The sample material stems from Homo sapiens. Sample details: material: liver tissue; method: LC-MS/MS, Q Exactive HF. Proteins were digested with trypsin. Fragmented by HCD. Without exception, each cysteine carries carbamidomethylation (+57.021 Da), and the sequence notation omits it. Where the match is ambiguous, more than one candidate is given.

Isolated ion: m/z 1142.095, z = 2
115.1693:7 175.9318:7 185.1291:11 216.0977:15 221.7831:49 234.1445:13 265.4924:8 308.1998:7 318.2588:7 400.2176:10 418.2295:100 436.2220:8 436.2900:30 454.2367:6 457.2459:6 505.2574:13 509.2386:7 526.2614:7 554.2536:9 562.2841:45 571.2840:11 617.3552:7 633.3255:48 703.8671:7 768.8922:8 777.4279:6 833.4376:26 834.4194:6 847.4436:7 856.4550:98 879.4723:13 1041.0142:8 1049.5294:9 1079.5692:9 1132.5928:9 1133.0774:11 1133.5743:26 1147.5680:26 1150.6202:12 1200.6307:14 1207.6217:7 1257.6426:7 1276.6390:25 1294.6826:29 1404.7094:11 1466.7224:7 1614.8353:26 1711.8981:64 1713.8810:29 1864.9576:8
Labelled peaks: 234.1445 y2 | 418.2295 y4 | 505.2574 y5 | 562.2841 y6 | 633.3255 y7 | 833.4376 y9 | 1147.5680 y11 | 1404.7094 y13 | 1614.8353 y15 | 1711.8981 y16 | 856.4550 y16²⁺ | 1049.5294 y20²⁺ | 185.1291 b2 | 400.2176 b4 | 457.2459 b5 | 571.2840 b6 | 768.8922 b14²⁺ | 1864.9576 b18 | 847.4436 y16-H2O²⁺ | 1041.0142 y20-NH3²⁺ | 554.2536 b6-NH3 | 1132.5928 prec-H2O²⁺ | 1133.0774 prec-NH3²⁺ | 216.0977 internal SQ | 436.2900 internal PPLK | 1133.5743 prec-NH3²⁺ iso1
Top candidate: LASQGNPPLKEWQSLAGSPSSK selected as M+1
Confidence in the match: good, 90%
Could also be: none close
Matched intensity: 69%
Organism: Homo sapiens
Precursor neutral mass: 2282.175 Da (M+1 peak)
Order taken from the database: L1-A2, S3-Q4, P8-L9, K10-E11, W12-Q13, P19-S20, S21-K22